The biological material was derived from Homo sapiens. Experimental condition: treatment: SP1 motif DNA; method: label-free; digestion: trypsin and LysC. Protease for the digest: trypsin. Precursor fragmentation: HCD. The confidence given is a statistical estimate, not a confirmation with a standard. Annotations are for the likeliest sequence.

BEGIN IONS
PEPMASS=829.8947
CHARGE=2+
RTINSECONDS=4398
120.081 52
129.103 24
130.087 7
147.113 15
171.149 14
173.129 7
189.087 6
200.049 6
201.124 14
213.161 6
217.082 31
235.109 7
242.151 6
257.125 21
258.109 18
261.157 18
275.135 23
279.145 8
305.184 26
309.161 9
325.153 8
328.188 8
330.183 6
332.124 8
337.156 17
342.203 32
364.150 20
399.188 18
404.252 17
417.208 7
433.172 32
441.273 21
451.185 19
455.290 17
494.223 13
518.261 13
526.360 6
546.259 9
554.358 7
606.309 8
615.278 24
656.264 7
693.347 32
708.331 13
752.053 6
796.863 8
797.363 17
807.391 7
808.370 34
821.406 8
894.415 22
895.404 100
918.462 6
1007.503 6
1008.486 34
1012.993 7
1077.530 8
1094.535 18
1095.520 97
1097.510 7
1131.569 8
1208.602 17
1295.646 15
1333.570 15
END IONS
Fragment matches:
  120.081 immonium F
  129.103 y1-H2O
  130.087 y1-NH3
  147.113 y1
  189.087 a2
  201.124 y2-NH3
  217.082 b2
  235.109 int. FS
  305.184 y3
  364.150 b3
  404.252 y4
  433.172 b4-H2O
  451.185 b4
  546.259 b5-H2O
  606.309 y6
  693.347 y7
  808.370 y8
  895.404 y9
  1008.486 y10
  1095.520 y11
  1208.602 y12
  1295.646 y13
Proposed peptides: {"TDFSLSISN[Deamidated]SSDVSAK": "near certain"}
PTMs: deamidation on N9
Explained intensity: 55%
Bond coverage: 12 of 15
From protein: Nucleolar protein 8 (NOL8, Q76FK4)
Position in protein: 736-751
Observed mass: 1657.775 Da
Order not shown by the fragments: T1-D2, S11-D12, S14-A15